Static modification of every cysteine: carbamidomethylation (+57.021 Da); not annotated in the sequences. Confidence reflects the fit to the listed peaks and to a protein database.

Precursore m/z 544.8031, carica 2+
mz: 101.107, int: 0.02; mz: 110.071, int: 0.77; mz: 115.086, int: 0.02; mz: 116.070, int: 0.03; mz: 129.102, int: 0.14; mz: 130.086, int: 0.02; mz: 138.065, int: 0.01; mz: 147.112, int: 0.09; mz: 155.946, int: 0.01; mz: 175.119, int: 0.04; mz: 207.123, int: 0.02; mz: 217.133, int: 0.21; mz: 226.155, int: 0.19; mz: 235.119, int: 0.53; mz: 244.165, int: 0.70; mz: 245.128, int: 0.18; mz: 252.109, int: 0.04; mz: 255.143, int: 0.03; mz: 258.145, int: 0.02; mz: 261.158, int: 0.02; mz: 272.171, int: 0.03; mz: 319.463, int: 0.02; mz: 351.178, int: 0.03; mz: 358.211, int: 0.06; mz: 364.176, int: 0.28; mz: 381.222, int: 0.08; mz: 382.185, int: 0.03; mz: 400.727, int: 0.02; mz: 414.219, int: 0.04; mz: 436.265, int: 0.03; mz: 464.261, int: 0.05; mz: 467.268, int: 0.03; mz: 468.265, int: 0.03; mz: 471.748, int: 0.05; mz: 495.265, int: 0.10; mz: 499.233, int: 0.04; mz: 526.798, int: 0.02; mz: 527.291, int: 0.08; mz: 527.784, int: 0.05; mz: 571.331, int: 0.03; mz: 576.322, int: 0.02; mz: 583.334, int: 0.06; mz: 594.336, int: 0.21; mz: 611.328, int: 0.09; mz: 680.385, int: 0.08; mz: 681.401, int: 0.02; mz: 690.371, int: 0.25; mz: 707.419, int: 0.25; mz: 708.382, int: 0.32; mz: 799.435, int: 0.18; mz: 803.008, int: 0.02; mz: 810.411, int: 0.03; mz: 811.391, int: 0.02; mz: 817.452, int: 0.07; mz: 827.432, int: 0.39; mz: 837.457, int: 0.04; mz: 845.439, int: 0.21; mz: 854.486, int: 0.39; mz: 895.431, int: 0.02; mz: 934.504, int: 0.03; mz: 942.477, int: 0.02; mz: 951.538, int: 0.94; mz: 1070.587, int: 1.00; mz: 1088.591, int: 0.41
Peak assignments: 147.112 (y1+ +K), 244.165 (y2+ +P), 381.222 (y3+ +H), 707.419 (y6+ +IVN), 854.486 (y7+ +F), 951.538 (y8+ +P), 235.119 (b2+ +HP), 382.185 (b3+ +F), 495.265 (b4+ +I), 594.336 (b5+ +V), 708.382 (b6+ +N), 845.439 (b7+ +H), 471.748 (b8++ +P), 129.102 (y1-H2O+), 130.086 (y1-NH3+), 226.155 (y2-H2O+), 837.457 (y7-NH3+), 934.504 (y8-NH3+), 364.176 (b3-H2O+), 576.322 (b5-H2O+), 690.371 (b6-H2O+), 827.432 (b7-H2O+), 414.219 (b7-H2O++), 207.123 (a2+), 680.385 (a6+), 1088.591 (precursor+), 217.133 (int. PF-CO), 245.128 (int. PF), 252.109 (int. NH), 261.158 (int. FI), 351.178 (int. VNH), 358.211 (int. PFI), 464.261 (int. IVNH), 101.107 (immonium K), 110.071 (immonium H)
Top hit: HPFIVNHPK (99%)
PTMs: none; Mass error: -1.0 ppm; Explained intensity: 78%; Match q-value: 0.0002; Precursor neutral mass: 1087.592 Da; Order taken from the database: none

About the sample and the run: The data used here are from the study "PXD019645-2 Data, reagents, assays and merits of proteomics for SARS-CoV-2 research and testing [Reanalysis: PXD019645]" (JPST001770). Proteins were digested with trypsin. Acquisition was done on Orbitrap Fusion Lumos.